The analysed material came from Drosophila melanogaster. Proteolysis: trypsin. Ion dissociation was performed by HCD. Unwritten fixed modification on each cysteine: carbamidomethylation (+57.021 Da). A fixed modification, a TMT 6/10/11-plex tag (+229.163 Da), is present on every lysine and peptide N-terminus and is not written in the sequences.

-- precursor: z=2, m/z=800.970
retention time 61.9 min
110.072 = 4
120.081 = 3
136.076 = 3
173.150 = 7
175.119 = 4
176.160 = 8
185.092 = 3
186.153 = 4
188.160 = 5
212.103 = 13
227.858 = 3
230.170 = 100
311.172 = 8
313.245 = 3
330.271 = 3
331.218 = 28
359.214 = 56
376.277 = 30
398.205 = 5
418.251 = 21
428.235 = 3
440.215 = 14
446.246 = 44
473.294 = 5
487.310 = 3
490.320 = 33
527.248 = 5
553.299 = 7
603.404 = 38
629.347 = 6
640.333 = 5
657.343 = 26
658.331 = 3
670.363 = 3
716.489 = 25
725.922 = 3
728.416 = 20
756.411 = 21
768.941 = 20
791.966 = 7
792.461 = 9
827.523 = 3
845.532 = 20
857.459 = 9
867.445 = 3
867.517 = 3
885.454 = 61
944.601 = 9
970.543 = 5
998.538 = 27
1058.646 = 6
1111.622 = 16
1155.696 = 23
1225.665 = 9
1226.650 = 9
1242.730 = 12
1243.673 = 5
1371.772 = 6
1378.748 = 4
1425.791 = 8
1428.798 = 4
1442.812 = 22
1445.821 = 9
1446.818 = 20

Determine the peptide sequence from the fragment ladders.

Taking the precursor at m/z 800.970 with its charge of 2+, we get a neutral mass of 1599.925 Da.

y-ion ladder, read starting at the C-terminus, from H2O plus a proton (19.018):
y1 376.277: +357.259 = K(+229.16)
y2 490.320: +114.043 = N
y3 603.404: +113.084 = L/I
y4 716.489: +113.085 = L/I
y5 845.532: +129.043 = E
y6 944.601: +99.069 = V
y7 1058.646: +114.045 = N
y8 1155.696: +97.050 = P
y9 1242.730: +87.034 = S
From the last y ion to the intact peptide (MH+): 358.20 = E with the terminal +229.16

b series, N-terminal end first, starting from the mass of a proton (1.007):
b1 359.214: +358.207 = E with the terminal +229.16
b2 446.246: +87.032 = S
b4 657.343: +211.097 = maybe N + P; order not shown
b5 756.411: +99.068 = V
b6 885.454: +129.043 = E
b7 998.538: +113.084 = L/I
b8 1111.622: +113.084 = L/I
b9 1225.665: +114.043 = N
Subtract the last b ion from the whole peptide (MH+, less water): 357.26 = K(+229.16)

The peptide that matches is ESPNVEILNK, with a calculated mass of 1599.924 Da. Note that the steps do not separate L from I.

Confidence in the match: confident, 99%
Assignments:
int. SP	185.09
int. PN	212.10
whole tag	230.17
int. PNV	311.17
a1	331.22
b1	359.21
y1	376.28
int. SPNV	398.21
a2	418.25
b2-H2O	428.24
int. PNVE	440.22
b2	446.25
y2-NH3	473.29
y2	490.32
int. PNVEI	553.30
y3	603.40
a4	629.35
b4	657.34
y4	716.49
a5	728.42
b5	756.41
prec-H2O(2+)	791.97
prec-NH3(2+)	792.46
y5-H2O	827.52
y5	845.53
a6	857.46
b6-H2O	867.45
b6	885.45
y6	944.60
a7	970.54
b7	998.54
y7	1058.65
b8	1111.62
y8	1155.70
b9	1225.67
y9	1242.73